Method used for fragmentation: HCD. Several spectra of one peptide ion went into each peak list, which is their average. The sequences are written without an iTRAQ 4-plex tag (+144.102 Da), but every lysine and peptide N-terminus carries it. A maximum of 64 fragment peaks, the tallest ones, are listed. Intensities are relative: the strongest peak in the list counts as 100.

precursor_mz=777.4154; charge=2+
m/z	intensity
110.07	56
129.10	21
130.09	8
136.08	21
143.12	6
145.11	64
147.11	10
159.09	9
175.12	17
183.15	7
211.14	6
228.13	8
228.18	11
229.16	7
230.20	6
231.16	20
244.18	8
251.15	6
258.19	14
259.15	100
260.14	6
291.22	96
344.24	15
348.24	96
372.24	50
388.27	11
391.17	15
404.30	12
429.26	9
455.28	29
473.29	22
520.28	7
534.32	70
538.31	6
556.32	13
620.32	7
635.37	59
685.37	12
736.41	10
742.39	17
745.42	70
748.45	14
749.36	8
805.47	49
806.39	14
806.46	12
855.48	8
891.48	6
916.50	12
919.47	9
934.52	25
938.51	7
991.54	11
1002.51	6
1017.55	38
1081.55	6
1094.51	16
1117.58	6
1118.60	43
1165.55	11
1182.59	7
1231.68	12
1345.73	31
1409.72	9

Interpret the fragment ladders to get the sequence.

Given a precursor m/z of 777.4154 and a charge of 2+, the neutral mass equals 1552.816 Da.

y series | from C-terminus | start H2O + H+ (19.018):
y1 291.22: +272.20 = K(+144.10)
y2 348.24: +57.02 = G
y3 534.32: +186.08 = W
y4 635.37: +101.05 = T
y5 748.45: +113.08 = L/I
y6 805.47: +57.02 = G
y7 934.52: +129.05 = E
y8 1081.55: +147.03 = M(+15.99)
y9 1182.59: +101.04 = T
Whole peptide (MH+) minus the last y ion: 371.23 = possibly A + R, or L/I + N, or Q + V, after taking off the terminal +144.10

b ions in order from the N-terminus, measured from a proton (1.007):
b1 259.15: +258.14 = N with the terminal +144.10
b2 372.24: +113.09 = L/I
b3 473.29: +101.05 = T
b4 620.32: +147.03 = M(+15.99)
b5 749.36: +129.04 = E
b6 806.39: +57.03 = G
b7 919.47: +113.08 = L/I

The sequence assigned to this spectrum is NITM[Oxidation]EGLTWGK, and its computed mass is 1552.816 Da. These steps cannot tell L from I.

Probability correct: 0.99
Ions assigned: b1 259.15 | y2 348.24 | y1 291.22 | prec-CH4SO 2+ 745.42 | y3 534.32 | whole tag 145.11 | y4 635.37 | b2 372.24 | y6 805.47 | y9-CH4SO 1118.60 | y8-CH4SO 1017.55 | b3-H2O 455.28 | y7 934.52 | b3 473.29 | a1 231.16 | b6-CH4SO 742.39 | a2 344.24 | y5 748.45 | b6 806.39 | b4-CH4SO 556.32 | y7-H2O 916.50 | b5-CH4SO 685.37 | y10-CH4SO 1231.68 | W immonium 159.09 | b7 919.47 | b7-CH4SO 855.48 | b5 749.36 | y9 1182.59 | b4 620.32 | a7 891.48 | y8 1081.55 | b8-H2O 1002.51